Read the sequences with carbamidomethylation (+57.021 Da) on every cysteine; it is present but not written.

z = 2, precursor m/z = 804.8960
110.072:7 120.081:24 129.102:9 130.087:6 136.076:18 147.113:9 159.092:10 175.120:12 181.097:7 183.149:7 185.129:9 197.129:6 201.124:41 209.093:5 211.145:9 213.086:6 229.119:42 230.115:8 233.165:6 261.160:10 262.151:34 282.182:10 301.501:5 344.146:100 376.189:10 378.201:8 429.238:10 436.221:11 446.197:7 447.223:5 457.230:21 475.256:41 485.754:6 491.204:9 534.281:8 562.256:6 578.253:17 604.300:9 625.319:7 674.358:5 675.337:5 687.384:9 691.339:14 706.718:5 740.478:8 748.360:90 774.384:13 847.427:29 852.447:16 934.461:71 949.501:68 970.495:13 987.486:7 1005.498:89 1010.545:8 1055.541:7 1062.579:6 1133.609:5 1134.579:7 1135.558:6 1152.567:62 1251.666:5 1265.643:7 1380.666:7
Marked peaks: 175.12 = y_1 +R; 262.15 = y_2 +S; 578.25 = y_5 +NSD; 691.34 = y_6 +L; 748.36 = y_7 +G; 847.43 = y_8 +V; 934.46 = y_9 +S; 1005.50 = y_10 +A; 1152.57 = y_11 +F; 1265.64 = y_12 +L; 1380.67 = y_13 +D; 229.12 = b_2 +DL; 344.15 = b_3 +D; 457.23 = b_4 +L; 604.30 = b_5 +F; 675.34 = b_6 +A; 446.20 = y_4-H2O; 987.49 = y_10-H2O; 201.12 = a_2; 429.24 = a_4; 233.17 = int LF-CO; 261.16 = int LF; 376.19 = int DLF; 447.22 = int DLFA; 120.08 = imm F
Hits:
1. DLDLFASVGLNSDSR 0.99
PTMs: none
Mass error: -1.0 ppm
Explained intensity: 64%
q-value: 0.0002
Protein match: Stromal membrane-associated protein 2 (SMAP2, Q5F413)
Residues: 209-223
Protein's organism: Gallus gallus
Residues the ladder does not order: D1-L2, N11-D13

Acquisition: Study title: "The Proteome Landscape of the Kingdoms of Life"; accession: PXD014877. Conditions of this sample: organism: Gallus gallus; fraction: high-pH fraction 7. Protein digestion was performed with trypsin. Fragmentation by HCD; spectra measured on Q Exactive.